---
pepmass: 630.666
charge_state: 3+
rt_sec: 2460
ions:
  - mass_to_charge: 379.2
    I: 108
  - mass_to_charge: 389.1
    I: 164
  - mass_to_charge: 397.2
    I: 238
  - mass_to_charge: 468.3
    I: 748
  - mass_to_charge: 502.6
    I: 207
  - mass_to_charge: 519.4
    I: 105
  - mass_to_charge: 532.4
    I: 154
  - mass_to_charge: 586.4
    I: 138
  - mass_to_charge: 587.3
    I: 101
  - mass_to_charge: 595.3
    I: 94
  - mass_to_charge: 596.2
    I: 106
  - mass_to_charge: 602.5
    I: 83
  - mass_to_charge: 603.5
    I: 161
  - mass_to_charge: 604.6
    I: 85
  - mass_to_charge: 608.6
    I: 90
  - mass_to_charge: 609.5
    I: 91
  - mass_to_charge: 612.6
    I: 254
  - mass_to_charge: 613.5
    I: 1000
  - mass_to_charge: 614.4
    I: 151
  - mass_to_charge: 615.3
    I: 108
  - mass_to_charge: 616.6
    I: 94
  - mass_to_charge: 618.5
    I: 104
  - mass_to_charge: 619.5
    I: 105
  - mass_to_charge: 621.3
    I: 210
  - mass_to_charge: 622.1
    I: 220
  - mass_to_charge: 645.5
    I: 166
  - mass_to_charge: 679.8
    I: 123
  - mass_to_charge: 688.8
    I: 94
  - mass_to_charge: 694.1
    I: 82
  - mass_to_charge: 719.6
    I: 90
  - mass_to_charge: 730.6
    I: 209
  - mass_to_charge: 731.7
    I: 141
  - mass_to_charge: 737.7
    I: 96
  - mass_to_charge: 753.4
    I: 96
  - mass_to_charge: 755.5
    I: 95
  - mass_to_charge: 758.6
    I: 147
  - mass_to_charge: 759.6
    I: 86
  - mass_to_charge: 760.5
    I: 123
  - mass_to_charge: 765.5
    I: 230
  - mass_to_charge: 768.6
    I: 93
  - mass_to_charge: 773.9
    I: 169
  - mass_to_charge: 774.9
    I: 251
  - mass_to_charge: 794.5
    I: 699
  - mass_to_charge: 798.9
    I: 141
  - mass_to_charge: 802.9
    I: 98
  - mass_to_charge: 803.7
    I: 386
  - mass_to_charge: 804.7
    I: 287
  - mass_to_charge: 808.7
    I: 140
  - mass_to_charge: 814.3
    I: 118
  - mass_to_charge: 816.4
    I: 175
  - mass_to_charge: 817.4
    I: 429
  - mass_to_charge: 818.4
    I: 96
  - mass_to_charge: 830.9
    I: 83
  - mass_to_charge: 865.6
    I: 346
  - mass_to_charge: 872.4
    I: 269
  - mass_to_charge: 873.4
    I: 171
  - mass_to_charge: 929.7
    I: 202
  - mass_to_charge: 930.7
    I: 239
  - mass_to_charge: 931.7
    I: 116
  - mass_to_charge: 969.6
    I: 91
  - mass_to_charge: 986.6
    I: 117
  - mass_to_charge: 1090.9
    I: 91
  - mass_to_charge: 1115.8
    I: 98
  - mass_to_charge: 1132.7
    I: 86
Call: (+57.02)-SIVFPEGESEIIQSVAK (confidence 0.30)
Fragment annotation: [(532.4, "y5"), (758.6, "y7"), (694.1, "y13++"), (817.4, "y15++"), (730.6, "b6"), (502.6, "b9++"), (1132.7, "b10"), (645.5, "y6 or y12++"), (759.6, "y7 M+1")]

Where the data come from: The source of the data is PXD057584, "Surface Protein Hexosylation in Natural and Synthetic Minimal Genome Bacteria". The study covers Mycoplasmoides genitalium G37 and Mycoplasma mycoides subsp. capri str. GM12. Sample details: strain: JCVI-Syn3A; material: membrane-enriched cell fraction; genotype: synthetic minimal genome; medium: SP4 medium with 3 mg/mL maltose; time: stationary phase; extract: trypsin/Lys-C digest, C18 cleanup. The proteins were cleaved with trypsin. Measurements were performed with LTQ Orbitrap Velos Pro as the instrument. Expect fragment mass errors of up to 0.5 m/z.